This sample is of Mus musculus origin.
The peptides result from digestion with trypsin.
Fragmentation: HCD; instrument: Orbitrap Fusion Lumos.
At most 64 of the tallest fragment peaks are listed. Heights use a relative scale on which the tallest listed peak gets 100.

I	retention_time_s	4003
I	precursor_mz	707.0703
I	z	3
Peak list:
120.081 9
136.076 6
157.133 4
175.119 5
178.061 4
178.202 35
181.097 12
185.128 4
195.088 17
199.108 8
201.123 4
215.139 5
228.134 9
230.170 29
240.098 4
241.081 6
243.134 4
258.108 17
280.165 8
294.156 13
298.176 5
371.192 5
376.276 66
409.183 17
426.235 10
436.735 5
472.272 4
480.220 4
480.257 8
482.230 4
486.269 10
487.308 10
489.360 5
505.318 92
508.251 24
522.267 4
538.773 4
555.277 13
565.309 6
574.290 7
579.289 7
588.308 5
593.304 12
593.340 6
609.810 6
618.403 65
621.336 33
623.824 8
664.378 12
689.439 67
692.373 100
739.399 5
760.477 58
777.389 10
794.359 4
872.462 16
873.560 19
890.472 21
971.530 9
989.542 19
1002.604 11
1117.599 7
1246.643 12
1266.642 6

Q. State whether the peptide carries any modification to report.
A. Yes, report a TMT 6/10/11-plex tag on K18.

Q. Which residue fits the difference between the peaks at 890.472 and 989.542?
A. The separation is 99.070, consistent with valine (V) at residue mass 99.068.

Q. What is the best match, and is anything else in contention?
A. GHVDVLAPTVQELAALEK[TMT6plex]
Certainty: high
Close rivals: none found

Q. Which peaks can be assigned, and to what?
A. 376.276 y1, 505.318 y2, 618.403 y3, 689.439 y4, 760.477 y5, 873.560 y6, 1002.604 y7, 195.088 b2, 294.156 b3, 409.183 b4, 508.251 b5, 621.336 b6, 692.373 b7, 890.472 b9, 989.542 b10, 1117.599 b11, 1246.643 b12, 623.824 b12++, 872.462 b17++, 487.308 y2-H2O, 436.735 b9-H2O++, 971.530 b10-H2O, 486.269 b10-H2O++, 480.257 a5, 593.340 a6, 664.378 a7, 157.133 internal LA-CO, 181.097 internal PT-H2O, 185.128 internal LA, 199.108 internal PT, 201.123 internal TV, 215.139 internal EL-CO, 228.134 internal VQ, 240.098 internal QE-H2O, 243.134 internal EL, 258.108 internal QE, 280.165 internal PTV-H2O, 298.176 internal PTV, 371.192 internal QEL, 426.235 internal PTVQ, 555.277 internal PTVQE, 230.170 cleaved tag

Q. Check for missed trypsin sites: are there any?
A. It has none.

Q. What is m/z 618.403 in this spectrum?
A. m/z 618.403: y3, the last 3 residues (LEK), charge 1+.

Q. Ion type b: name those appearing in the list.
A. b2, b3, b4, b5, b6, b7, b9, b10, b11, b12 and b17.

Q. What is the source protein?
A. ATP-dependent RNA helicase DDX1 (Ddx1, Q91VR5), residues 703 to 720.